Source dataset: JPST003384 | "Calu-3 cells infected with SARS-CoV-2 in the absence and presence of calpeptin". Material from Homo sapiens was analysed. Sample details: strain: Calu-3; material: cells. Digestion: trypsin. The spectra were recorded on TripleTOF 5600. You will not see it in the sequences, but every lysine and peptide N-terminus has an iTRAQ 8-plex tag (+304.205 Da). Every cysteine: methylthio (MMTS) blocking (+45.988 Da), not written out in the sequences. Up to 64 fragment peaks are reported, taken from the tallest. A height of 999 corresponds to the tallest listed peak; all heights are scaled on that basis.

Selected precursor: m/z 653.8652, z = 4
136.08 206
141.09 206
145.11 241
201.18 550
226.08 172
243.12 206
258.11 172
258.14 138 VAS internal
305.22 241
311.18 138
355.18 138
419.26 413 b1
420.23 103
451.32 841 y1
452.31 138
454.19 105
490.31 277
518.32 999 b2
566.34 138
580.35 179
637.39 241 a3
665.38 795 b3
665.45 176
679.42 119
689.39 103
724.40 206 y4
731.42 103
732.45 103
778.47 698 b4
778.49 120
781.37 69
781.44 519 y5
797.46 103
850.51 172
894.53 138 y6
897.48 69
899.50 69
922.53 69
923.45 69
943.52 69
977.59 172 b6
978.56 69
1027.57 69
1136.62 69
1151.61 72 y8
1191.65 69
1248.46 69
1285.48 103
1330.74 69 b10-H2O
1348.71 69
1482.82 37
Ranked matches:
* NVFIAQNVASLQELGGSEK, 99%
Modified residues: only the fixed ones
Theoretical neutral mass: 2611.4431 Da
Precursor error: -4.4 ppm
Protein match: E3 ubiquitin-protein ligase UBR4 (UBR4, Q5T4S7)
Stretches of unproven order: A5-Q6, N7-L11, Q12-E13, G16-E18